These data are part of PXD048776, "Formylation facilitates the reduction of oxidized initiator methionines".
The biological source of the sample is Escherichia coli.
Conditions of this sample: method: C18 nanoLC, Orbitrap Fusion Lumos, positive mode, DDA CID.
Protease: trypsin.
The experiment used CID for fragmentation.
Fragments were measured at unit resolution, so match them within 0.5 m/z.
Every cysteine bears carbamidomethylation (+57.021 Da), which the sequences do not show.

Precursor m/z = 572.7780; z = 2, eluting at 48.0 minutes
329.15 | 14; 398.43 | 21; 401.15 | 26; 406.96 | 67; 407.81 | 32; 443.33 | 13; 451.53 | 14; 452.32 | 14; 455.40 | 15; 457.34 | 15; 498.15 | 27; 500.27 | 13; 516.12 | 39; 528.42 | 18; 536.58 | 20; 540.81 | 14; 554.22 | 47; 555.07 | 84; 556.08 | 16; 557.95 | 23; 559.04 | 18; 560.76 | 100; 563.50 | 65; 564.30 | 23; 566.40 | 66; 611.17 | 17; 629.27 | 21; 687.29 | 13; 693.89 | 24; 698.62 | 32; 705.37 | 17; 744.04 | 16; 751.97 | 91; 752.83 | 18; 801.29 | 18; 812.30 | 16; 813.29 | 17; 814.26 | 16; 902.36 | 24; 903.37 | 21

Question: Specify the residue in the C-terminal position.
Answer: Arginine, written R.

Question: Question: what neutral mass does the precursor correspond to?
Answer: 1143.541 Da, found by subtracting 1.00728 from the m/z and multiplying the difference by 2.

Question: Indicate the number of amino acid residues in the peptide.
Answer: 10 residues in total.

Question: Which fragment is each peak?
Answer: {"801.29": "y7", "401.15": "b4 or y3", "498.15": "b5-H2O or y4-H2O", "516.12": "y4 or b5", "611.17": "b6-H2O or y5-H2O", "629.27": "y5 or b6", "563.50": "precursor-H2O^2"}

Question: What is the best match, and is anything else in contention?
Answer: ETLGDIDPER
Estimated probability: 99%